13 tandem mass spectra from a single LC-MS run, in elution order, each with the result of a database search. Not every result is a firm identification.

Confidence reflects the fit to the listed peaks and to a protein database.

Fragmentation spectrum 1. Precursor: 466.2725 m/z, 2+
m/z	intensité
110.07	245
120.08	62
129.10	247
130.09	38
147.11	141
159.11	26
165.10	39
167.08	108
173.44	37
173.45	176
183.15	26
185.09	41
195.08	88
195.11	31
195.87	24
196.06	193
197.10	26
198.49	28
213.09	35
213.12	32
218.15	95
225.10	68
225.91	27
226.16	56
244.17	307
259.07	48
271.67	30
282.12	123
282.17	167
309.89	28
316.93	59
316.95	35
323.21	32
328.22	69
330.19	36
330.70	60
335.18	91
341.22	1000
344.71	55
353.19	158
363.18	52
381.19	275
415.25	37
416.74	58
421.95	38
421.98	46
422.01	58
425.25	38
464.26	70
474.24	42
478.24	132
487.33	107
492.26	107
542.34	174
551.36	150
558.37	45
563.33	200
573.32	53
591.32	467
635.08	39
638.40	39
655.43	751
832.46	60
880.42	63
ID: VGSHPLPPK, almost certain
Fragment matches: 110.07 Imm-H; 129.10 a2; 130.09 y1-NH3; 147.11 y1; 195.11 internal-PP; 197.10 internal-SH-CO; 225.10 internal-SH; 226.16 y2-H2O; 244.17 y2; 282.12 internal-GSH; 323.21 y3-H2O; 341.22 y3; 344.71 y6++; 353.19 a4; 363.18 b4-H2O; 381.19 b4; 416.74 y8++; 478.24 b5; 551.36 y5; 563.33 a6; 573.32 b6-H2O; 591.32 b6; 832.46 y8

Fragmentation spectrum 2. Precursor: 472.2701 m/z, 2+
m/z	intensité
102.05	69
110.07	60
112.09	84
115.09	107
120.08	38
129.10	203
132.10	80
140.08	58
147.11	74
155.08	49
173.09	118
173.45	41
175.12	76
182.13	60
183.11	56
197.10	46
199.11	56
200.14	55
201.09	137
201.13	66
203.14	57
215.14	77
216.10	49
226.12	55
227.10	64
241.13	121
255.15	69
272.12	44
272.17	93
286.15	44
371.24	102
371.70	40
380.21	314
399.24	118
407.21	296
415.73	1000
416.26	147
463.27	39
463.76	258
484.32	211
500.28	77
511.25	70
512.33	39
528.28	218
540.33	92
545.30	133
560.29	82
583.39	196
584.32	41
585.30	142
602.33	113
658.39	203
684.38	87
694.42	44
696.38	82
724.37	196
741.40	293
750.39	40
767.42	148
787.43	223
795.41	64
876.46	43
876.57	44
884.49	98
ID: REIEGRAI, almost certain
Fragment matches: 102.05 Imm-E; 112.09 Imm-R-NH3; 132.10 y1; 203.14 y2; 286.15 b2; 371.24 a3; 399.24 b3; 416.26 y4; 463.27 precursor-H2O++; 463.76 precursor-NH3++; 500.28 a4; 511.25 b4-NH3; 528.28 b4; 545.30 y5; 585.30 b5; 658.39 y6; 724.37 b6-NH3; 741.40 b6; 787.43 y7; 795.41 b7-NH3

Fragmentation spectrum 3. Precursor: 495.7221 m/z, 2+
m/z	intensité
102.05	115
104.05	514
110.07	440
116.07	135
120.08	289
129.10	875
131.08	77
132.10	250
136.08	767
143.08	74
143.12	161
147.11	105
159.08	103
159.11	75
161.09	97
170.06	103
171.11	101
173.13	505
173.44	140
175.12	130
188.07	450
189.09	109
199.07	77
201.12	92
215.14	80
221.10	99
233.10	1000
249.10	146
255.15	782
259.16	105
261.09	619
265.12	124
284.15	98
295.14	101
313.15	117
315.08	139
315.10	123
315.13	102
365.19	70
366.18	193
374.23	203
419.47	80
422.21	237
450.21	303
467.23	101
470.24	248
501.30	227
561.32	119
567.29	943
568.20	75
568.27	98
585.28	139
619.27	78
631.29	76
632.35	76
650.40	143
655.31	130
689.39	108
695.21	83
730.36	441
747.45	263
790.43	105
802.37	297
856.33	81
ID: unknown

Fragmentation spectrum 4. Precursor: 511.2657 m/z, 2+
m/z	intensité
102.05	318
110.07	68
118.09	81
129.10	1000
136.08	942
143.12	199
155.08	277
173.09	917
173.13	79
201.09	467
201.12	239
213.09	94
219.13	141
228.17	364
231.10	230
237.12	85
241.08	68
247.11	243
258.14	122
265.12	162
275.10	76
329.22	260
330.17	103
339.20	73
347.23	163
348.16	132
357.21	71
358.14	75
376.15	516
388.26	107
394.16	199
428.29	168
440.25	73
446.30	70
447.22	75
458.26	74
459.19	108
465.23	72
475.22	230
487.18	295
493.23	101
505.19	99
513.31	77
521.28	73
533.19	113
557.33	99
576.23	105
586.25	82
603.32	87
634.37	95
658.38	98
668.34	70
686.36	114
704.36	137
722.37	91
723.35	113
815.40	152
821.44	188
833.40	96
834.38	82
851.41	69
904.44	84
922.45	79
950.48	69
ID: (-17.03)-QAYTEVKTV, more likely than not
Fragment matches: 102.05 Imm-E; 118.09 y1; 136.08 Imm-Y; 155.08 a2; 201.12 y2-H2O; 219.13 y2; 329.22 y3-H2O; 330.17 internal-TEV; 339.20 internal-EVK-H2O; 347.23 y3; 357.21 internal-EVK; 376.15 internal-YTE-H2O; 394.16 internal-YTE; 428.29 y4-H2O; 446.30 y4; 458.26 internal-TEVK; 493.23 internal-YTEV; 557.33 y5-H2O; 576.23 b5; 658.38 y6-H2O; 821.44 y7-H2O; 904.44 b8

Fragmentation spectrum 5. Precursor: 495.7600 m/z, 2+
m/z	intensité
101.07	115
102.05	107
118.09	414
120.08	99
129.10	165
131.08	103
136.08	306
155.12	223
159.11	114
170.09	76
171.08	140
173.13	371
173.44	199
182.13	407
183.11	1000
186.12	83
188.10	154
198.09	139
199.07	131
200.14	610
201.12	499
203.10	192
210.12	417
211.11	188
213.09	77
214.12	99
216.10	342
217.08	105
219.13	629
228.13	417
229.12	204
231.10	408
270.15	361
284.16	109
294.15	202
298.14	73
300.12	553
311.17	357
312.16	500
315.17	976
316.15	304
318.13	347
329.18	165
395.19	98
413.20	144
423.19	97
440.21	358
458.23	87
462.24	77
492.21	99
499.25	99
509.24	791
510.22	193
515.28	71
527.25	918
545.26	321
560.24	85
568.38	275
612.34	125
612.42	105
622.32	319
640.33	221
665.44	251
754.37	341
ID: QVTESINTV, almost certain
Fragment matches: 101.07 a1; 102.05 Imm-E; 118.09 y1; 188.10 internal-NT-CO; 198.09 internal-NT-H2O; 199.07 internal-ES-H2O; 200.14 a2; 201.12 y2-H2O; 203.10 internal-TE-CO; 210.12 b2-H2O; 211.11 b2-NH3; 213.09 internal-TE-H2O; 216.10 internal-NT; 217.08 internal-ES; 219.13 y2; 228.13 b2; 231.10 internal-TE; 300.12 internal-TES-H2O; 311.17 b3-H2O; 312.16 b3-NH3; 315.17 y3-H2O; 316.15 y3-NH3; 318.13 internal-TES; 329.18 b3; 440.21 b4-H2O; 458.23 b4; 515.28 y5-H2O; 527.25 b5-H2O; 545.26 b5; 640.33 b6-H2O; 754.37 b7-H2O

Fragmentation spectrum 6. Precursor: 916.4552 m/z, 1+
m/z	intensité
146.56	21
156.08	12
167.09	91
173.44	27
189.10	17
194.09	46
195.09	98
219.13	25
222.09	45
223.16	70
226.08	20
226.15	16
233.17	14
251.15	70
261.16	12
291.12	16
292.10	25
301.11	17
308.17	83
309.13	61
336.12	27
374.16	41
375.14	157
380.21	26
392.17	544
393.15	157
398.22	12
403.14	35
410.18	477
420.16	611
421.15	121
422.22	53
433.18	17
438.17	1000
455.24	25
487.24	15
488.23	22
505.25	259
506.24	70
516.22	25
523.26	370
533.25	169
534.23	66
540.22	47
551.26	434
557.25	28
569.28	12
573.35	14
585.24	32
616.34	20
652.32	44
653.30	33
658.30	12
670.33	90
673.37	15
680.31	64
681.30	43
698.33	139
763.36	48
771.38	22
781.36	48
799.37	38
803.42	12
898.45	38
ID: ENGHIFTV, highly likely
Fragment matches: 167.09 internal-GH-CO; 195.09 internal-GH; 219.13 y2; 223.16 internal-HI-CO; 233.17 internal-IF-CO; 251.15 internal-HI; 261.16 internal-IF; 301.11 b3; 308.17 internal-GHI; 309.13 internal-NGH; 398.22 internal-HIF; 410.18 a4; 420.16 b4-H2O; 421.15 b4-NH3; 422.22 internal-NGHI; 438.17 b4; 455.24 internal-GHIF; 523.26 a5; 533.25 b5-H2O; 534.23 b5-NH3; 551.26 b5; 616.34 y5; 670.33 a6; 673.37 y6; 680.31 b6-H2O; 681.30 b6-NH3; 698.33 b6; 771.38 a7; 781.36 b7-H2O; 799.37 b7; 898.45 precursor-H2O

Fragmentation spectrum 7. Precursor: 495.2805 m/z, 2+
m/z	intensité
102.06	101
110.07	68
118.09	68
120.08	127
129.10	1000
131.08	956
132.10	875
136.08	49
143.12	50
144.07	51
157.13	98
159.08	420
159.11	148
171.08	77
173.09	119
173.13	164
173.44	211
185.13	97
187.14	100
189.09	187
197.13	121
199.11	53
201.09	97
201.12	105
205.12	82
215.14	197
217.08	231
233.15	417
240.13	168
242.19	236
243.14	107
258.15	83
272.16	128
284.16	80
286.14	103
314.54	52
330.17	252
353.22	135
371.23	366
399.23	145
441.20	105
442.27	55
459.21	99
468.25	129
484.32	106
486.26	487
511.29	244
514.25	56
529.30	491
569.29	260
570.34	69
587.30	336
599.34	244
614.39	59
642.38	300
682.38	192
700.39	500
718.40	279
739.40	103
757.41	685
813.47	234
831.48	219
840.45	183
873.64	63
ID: SAIKELDTL, highly likely
Fragment matches: 102.06 Imm-E; 131.08 a2; 132.10 y1; 157.13 internal-AI-CO; 159.08 b2; 185.13 internal-AI; 189.09 internal-DT-CO; 215.14 y2-H2O; 217.08 internal-DT; 233.15 y2; 240.13 internal-KE-H2O; 242.19 internal-IK; 243.14 internal-EL; 258.15 internal-KE; 272.16 b3; 330.17 y3-H2O; 353.22 internal-IKE-H2O; 371.23 internal-IKE; 442.27 internal-AIKE; 459.21 internal-ELDT; 484.32 internal-IKEL; 486.26 internal-KELD; 511.29 b5-H2O; 529.30 b5; 614.39 a6; 642.38 b6; 700.39 y6-H2O; 718.40 y6; 739.40 b7-H2O; 757.41 b7; 813.47 y7-H2O; 831.48 y7; 840.45 b8-H2O

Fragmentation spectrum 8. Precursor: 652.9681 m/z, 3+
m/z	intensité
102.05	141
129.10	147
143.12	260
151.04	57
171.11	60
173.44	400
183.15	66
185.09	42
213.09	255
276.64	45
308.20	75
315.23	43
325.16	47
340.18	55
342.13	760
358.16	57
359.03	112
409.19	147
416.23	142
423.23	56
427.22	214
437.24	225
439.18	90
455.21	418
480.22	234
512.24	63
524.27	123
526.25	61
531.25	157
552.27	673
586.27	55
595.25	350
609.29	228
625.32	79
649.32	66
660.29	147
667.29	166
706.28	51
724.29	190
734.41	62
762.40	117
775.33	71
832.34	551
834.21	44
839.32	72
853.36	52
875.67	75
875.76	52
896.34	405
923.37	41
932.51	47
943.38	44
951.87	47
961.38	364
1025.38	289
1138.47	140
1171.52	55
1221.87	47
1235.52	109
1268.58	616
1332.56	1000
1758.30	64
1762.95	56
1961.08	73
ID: not identified

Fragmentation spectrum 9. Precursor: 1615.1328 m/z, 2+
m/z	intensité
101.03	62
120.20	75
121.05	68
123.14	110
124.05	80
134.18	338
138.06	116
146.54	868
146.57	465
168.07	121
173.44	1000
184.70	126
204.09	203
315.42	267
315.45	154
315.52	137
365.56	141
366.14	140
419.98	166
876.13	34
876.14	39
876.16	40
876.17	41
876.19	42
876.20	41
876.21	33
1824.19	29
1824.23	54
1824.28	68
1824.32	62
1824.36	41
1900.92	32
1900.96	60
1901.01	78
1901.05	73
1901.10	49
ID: no confident match

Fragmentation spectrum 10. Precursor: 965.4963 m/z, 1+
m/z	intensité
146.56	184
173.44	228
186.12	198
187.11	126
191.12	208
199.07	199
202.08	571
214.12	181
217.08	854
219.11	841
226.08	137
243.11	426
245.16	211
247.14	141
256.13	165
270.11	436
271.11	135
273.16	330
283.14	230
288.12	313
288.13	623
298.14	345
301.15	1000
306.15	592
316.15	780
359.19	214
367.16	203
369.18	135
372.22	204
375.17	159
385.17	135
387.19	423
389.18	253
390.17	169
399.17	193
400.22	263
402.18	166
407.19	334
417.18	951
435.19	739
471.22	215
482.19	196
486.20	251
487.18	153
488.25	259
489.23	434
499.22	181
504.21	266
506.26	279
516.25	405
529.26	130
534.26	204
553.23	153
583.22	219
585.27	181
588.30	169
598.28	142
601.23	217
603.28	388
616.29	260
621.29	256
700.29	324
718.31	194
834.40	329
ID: FASEVSNVL, highly likely
Fragment matches: 191.12 a2; 219.11 b2; 270.11 internal-ASE-H2O; 283.14 internal-VSN-H2O; 288.12 internal-ASE; 298.14 internal-SEV-H2O; 301.15 internal-VSN; 306.15 b3; 316.15 internal-SEV; 387.19 internal-ASEV; 400.22 internal-VSNV; 407.19 a4; 417.18 b4-H2O; 435.19 b4; 506.26 a5; 516.25 b5-H2O; 534.26 b5; 603.28 b6-H2O; 621.29 b6; 718.31 b7-NH3; 834.40 b8

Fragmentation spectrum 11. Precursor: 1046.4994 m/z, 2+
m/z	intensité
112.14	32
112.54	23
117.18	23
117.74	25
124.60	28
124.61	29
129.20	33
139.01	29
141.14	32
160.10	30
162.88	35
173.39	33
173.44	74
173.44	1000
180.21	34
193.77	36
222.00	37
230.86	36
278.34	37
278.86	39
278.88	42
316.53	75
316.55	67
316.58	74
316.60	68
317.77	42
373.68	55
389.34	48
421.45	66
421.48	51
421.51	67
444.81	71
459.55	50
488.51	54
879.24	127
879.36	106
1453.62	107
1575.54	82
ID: unknown

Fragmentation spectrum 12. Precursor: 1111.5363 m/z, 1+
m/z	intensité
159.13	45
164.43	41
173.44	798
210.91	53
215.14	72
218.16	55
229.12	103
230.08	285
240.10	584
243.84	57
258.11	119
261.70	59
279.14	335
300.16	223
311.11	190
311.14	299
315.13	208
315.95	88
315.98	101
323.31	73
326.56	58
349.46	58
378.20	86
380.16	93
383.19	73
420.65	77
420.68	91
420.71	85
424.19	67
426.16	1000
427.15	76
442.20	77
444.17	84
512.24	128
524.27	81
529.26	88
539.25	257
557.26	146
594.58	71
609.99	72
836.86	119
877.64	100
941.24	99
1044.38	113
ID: EQADILYM(+15.99)L, almost certain
Fragment matches: 215.14 y2-CH4SO; 258.11 b2; 279.14 y2; 300.16 internal-ADI; 315.13 internal-QAD; 378.20 y3-CH4SO; 424.19 y3-H2O; 426.16 b4-H2O; 427.15 b4-NH3; 442.20 y3; 444.17 b4; 529.26 a5; 539.25 b5-H2O; 557.26 b5

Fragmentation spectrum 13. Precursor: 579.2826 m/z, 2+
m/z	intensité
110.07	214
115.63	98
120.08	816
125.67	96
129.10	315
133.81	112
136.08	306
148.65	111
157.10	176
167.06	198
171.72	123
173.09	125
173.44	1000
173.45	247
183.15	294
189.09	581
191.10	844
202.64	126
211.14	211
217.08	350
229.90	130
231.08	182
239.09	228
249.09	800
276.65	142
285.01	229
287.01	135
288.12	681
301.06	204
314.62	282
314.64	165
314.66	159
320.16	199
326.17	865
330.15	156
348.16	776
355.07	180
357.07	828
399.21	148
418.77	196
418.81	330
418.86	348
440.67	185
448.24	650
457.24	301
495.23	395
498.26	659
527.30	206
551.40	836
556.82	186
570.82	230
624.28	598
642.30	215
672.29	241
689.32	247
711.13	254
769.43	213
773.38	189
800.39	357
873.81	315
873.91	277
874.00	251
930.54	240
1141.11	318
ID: M(+15.99)TVFFPLDTA, highly likely
Fragment matches: 120.08 Imm-F; 173.09 y2-H2O; 191.10 y2; 231.08 b2-H2O; 249.09 b2; 288.12 y3-H2O; 320.16 a3; 326.17 internal-PLD; 330.15 b3-H2O; 348.16 b3; 495.23 b4; 498.26 y5-H2O; 624.28 b5-H2O; 642.30 b5

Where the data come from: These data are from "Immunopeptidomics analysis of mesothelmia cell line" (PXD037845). Species sampled: Homo sapiens. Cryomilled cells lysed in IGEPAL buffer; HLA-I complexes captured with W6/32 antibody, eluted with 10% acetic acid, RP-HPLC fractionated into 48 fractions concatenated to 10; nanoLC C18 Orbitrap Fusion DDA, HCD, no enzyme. Measurement was carried out with no protease digestion. The mass spectrometer was Orbitrap Fusion.